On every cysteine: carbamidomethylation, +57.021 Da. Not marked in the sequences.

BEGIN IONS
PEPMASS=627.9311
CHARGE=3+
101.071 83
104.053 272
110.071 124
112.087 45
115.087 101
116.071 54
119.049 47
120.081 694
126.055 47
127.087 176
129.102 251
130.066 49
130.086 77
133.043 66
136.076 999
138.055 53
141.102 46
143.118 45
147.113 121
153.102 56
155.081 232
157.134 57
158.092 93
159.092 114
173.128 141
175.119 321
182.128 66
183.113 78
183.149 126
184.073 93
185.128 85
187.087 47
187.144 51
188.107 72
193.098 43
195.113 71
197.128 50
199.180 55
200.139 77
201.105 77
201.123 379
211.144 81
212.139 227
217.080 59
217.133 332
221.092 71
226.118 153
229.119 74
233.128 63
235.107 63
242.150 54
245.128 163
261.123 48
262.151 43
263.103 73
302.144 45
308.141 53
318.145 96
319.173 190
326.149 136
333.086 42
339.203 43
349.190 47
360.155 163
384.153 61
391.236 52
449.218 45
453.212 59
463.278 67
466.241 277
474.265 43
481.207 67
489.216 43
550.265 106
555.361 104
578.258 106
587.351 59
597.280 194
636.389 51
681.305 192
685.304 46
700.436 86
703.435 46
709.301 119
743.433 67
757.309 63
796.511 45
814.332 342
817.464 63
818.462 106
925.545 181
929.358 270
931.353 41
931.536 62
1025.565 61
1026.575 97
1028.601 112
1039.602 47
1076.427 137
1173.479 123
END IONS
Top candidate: YGYPPMPFDGCMFGSR - 99%
Elemental formula: C85H116N20O23S3 | Mass error: +1.6 ppm | Protein's organism: Neurospora crassa | Order taken from the database: Y1-G2
Annotation: y1 = 175.119; y2 = 262.151; y3 = 319.173; y4 = 466.241; y5 = 597.280; y6 = 757.309; y7 = 814.332; y8 = 929.358; y9 = 1076.427; y10 = 1173.479; b2 = 221.092; b3 = 384.153; b4 = 481.207; b5 = 578.258; b6 = 709.301; y1-NH3 = 158.092; y3-NH3 = 302.144; y4-NH3 = 449.218; a2 = 193.098; a4 = 453.212; a5 = 550.265; a6 = 681.305; PP internal = 195.113; PF-CO internal = 217.133; YP-CO internal = 233.128; FD-CO internal = 235.107; PF internal = 245.128; YP internal = 261.123; FD internal = 263.103; GYP internal = 318.145; DGC internal = 333.086; PFD internal = 360.155; YPPM internal = 489.216; PPMPFD internal = 685.304; imm. M = 104.053; imm. R-NH3 = 112.087; imm. F = 120.081; imm. C(cam) = 133.043; imm. Y = 136.076

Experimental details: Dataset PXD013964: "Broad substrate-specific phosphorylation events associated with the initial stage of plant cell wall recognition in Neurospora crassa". This sample is of Neurospora crassa origin. Sample conditions: strain: FGSC 2489; genotype: wild type; medium: Vogel's salts, pre-grown on 2% sucrose; treatment: glucomannodextrins; dose: 2 mM; time: 2 minute. The proteins underwent trypsin digestion. Instrument of acquisition: Q Exactive.